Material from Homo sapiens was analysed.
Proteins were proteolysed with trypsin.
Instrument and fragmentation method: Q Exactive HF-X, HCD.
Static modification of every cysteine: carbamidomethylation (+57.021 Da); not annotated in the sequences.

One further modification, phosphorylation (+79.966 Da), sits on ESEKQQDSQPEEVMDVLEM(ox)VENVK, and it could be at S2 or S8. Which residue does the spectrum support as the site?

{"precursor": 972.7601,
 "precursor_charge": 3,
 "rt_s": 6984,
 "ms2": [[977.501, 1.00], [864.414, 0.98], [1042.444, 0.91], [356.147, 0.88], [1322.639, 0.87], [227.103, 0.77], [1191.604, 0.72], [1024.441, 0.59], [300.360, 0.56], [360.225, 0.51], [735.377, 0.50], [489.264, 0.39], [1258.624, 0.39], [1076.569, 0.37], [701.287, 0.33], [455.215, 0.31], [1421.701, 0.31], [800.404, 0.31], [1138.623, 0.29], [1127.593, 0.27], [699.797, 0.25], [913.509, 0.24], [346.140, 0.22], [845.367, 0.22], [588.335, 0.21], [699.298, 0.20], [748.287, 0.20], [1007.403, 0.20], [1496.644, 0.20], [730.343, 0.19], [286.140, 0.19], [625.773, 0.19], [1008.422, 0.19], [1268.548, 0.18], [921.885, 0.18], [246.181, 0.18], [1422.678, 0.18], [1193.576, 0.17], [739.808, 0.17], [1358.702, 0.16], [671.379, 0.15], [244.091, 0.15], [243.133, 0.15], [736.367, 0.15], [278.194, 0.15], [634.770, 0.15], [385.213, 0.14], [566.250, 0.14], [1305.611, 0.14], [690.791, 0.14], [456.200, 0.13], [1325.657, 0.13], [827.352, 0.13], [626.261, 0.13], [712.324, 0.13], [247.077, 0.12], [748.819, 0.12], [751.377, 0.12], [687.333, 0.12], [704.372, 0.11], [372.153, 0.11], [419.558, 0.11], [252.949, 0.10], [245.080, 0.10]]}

b6 at 730.343 and b7 at 845.367 will fit S8 but will not fit S2. The site of modification is S8; the peptide is ESEKQQDS(ph)QPEEVMDVLEM(ox)VENVK.

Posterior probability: 0.98
What each peak is:
mz,ion
227.103,int(PE)
243.133,int(LE)
246.181,y2
247.077,int(MD)
356.147,int(PEE)
360.225,y3
372.153,int(QQD)
455.215,int(PEEV)
489.264,y4
588.335,y5
634.770,b11-H3PO4++
671.379,y6-CH4SO
699.298,b12-H3PO4++
699.797,b12-H3PO4++ 13C
701.287,int(PEEVMD)
712.324,b6-H2O
730.343,b6
735.377,y6
748.287,b12++
748.819,b13-H3PO4++
827.352,b7-H2O
845.367,b7
864.414,y7
977.501,y8
1042.444,b9-H3PO4
1076.569,y9
1127.593,y10-CH4SO
1191.604,y10
1268.548,b11-H3PO4
1305.611,y11-NH3
1322.639,y11
1421.701,y12
1496.644,b13-H3PO4